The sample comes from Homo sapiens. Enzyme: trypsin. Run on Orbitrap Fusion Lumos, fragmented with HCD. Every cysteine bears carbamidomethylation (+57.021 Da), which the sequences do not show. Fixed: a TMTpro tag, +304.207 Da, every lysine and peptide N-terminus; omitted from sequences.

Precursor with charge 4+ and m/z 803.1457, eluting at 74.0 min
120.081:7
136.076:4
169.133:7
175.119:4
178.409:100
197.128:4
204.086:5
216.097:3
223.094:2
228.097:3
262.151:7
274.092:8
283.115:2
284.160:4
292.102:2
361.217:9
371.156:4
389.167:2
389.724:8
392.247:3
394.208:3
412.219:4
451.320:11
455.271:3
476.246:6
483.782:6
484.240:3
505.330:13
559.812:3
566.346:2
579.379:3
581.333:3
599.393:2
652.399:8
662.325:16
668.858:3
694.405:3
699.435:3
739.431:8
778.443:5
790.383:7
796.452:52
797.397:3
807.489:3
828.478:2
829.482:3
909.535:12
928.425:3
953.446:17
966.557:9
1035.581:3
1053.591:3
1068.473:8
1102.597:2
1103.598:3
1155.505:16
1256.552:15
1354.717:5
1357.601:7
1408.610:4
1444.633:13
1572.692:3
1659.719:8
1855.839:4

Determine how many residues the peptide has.
Peptide length = 27 residues.

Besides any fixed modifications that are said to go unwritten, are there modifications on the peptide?
None.

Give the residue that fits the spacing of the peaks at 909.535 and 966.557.
The gap is 57.022, which matches glycine (G), residue mass 57.021.

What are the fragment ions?
175.12 [y1] | 262.15 [y2] | 361.22 [y3] | 476.25 [y4] | 662.33 [y5] | 790.38 [y6] | 953.45 [y7] | 1068.47 [y8] | 1155.51 [y9] | 1256.55 [y10] | 1357.60 [y11] | 1444.63 [y12] | 1572.69 [y13] | 1659.72 [y14] | 1855.84 [y16] | 928.43 [y16^2] | 392.25 [b1] | 505.33 [b2] | 652.40 [b3] | 739.43 [b4] | 796.45 [b5] | 909.54 [b6] | 966.56 [b7] | 1053.59 [b8] | 1354.72 [b11] | 778.44 [b5-18] | 1035.58 [b8-18] | 169.13 [int PV-28] | 197.13 [int PV] | 216.10 [int SQ] | 284.16 [int PVS] | 389.17 [int STAE] | 412.22 [int PVSQ] | 120.08 [imm. F] | 136.08 [imm. Y]

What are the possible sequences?
#1 SIFSGIGSTAEPVSQSTTSDYQWDVSR, probability 99%

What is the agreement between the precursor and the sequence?
theoretical_mz=803.1444; error=+1.6 ppm.

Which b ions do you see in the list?
b1, b2, b3, b4, b5, b6, b7, b8 and b11.

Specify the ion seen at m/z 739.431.
The signal at m/z 739.431 is annotated b4: the first 4 residues (SIFS), charge 1+.

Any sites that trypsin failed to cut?
It has none.